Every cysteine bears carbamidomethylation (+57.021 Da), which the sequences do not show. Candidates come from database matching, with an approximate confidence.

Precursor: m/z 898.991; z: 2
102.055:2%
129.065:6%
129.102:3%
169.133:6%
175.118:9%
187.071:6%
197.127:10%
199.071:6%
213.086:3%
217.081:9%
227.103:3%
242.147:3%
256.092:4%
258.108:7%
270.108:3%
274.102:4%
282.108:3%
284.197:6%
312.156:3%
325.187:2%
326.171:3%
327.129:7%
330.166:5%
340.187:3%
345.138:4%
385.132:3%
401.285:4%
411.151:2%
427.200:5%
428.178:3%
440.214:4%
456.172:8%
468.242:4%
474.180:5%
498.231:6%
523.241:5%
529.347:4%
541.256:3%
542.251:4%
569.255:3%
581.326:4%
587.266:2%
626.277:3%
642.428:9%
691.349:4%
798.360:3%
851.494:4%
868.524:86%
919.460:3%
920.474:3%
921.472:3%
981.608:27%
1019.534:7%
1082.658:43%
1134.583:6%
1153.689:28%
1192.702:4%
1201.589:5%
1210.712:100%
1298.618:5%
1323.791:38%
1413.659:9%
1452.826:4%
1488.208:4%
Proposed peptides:
* AGESELGATLPELQLLR (confidence 0.99)
Chemical formula: C78H133N21O27
Order taken from the database: A1-G2, P11-E12
Identified fragments: 1210.712 -> y11, 868.524 -> y7, 1082.658 -> y9, 1323.791 -> y12, 1153.689 -> y10, 981.608 -> y8, 175.118 -> y1, 217.081 -> internal-ES, 642.428 -> y5, 456.172 -> b5-H2O, 258.108 -> b3, 327.129 -> b4-H2O, 187.071 -> internal-GE, 199.071 -> internal-ES-H2O, 129.065 -> b2, 330.166 -> internal-SEL, 474.180 -> b5, 256.092 -> internal-GES-H2O, 581.326 -> internal-PELQL, 274.102 -> internal-GES, 529.347 -> y4, 1192.702 -> y11-H2O, 851.494 -> y7-NH3, 401.285 -> y3, 1452.826 -> y13, 345.138 -> b4, 468.242 -> internal-PELQ, 242.147 -> internal-LQ, 312.156 -> internal-SEL-H2O, 569.255 -> b6-H2O, 340.187 -> internal-LPE, 798.360 -> b9-H2O, 227.103 -> internal-PE, 626.277 -> b7-H2O, 587.266 -> b6, 102.055 -> imm(E)

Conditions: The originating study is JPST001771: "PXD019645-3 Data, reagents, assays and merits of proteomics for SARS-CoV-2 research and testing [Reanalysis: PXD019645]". The sample: material: cells. Peptides were generated by digestion with trypsin. These spectra were measured on Orbitrap Fusion Lumos.